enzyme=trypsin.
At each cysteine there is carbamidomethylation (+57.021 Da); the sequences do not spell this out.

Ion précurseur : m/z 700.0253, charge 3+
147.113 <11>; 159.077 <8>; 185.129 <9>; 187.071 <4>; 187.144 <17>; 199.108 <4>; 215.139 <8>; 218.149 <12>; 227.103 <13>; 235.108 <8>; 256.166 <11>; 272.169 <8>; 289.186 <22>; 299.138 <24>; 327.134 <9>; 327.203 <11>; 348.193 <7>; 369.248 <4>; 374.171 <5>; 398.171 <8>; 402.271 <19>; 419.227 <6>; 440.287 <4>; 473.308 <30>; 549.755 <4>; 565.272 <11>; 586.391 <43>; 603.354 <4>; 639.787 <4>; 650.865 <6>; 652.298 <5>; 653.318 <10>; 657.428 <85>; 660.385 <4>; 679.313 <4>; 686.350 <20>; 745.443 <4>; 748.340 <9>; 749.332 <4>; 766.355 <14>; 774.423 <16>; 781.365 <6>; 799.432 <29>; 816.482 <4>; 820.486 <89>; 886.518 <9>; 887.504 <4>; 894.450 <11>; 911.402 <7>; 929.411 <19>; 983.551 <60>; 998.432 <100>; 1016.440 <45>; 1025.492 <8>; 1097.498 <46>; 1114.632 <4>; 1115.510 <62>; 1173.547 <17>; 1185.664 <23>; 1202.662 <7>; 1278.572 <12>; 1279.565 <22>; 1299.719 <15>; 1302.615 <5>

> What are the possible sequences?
{"N(+0.98)AIGAHGGSYSVYYALALAAK": "very high, 99%"}

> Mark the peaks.
998.432 (b11-18), 820.486 (y8), 657.428 (y7), 1115.510 (b12), 983.551 (y9), 1097.498 (b12-18), 1016.440 (b11), 586.391 (y6), 473.308 (y5), 299.138 (internal YY-28), 289.186 (y3), 402.271 (y4), 929.411 (b10), 1278.572 (b13), 218.149 (y2), 147.113 (y1), 327.203 (internal ALAA), 565.272 (b6), 256.166 (internal ALA), 185.129 (internal AI), 748.340 (b9-18), 327.134 (internal YY), 159.077 (a2), 398.171 (internal YYA), 235.108 (internal YA), 911.402 (b10-18), 348.193 (internal YAL), 419.227 (internal YALA), 369.248 (internal ALAL), 639.787 (b13^2), 679.313 (b8), 187.071 (b2)

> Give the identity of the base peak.
mz=998.432; ion=b11-18; description=the first 11 residues (NAIGAHGGSYS), charge 1+ after loss of water

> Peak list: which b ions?
b2, b6, b8, b10, b11, b12 and b13.